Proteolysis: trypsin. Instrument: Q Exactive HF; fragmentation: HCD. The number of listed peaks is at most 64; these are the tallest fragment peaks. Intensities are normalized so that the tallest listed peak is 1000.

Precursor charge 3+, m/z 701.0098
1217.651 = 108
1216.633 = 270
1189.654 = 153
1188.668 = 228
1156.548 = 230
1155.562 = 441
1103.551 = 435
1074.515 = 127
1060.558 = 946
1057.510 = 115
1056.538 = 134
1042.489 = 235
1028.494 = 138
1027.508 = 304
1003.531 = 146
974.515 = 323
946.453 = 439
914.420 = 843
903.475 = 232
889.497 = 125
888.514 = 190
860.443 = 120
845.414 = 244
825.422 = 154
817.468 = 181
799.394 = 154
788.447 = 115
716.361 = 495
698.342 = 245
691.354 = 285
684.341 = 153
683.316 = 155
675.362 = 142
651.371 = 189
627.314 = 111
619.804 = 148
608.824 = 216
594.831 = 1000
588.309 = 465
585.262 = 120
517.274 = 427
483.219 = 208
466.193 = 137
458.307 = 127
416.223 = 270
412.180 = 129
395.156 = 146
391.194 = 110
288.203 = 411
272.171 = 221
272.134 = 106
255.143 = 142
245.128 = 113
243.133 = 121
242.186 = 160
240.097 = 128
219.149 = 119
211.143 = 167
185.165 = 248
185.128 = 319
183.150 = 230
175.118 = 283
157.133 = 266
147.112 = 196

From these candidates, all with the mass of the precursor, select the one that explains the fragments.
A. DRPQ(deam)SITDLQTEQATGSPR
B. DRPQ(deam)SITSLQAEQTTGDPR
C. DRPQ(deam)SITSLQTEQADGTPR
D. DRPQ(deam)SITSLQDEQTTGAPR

A: DRPQ(deam)SITDLQTEQATGSPR. Totals of matched b and y ions: 16 for A, 6 for B, 6 for C and 6 for D.

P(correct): 95%
Assignments: 175.118 (y1); 255.143 (y2-NH3); 272.134 (b2); 272.171 (y2); 391.194 (b7-H2O 2+); 416.223 (y4); 517.274 (y5); 585.262 (b5); 588.309 (y6); 619.804 (b11-H2O 2+); 698.342 (b6); 716.361 (y7); 799.394 (b7); 845.414 (y8); 914.420 (b8); 946.453 (y9); 1027.508 (b9); 1074.515 (y10); 1155.562 (b10)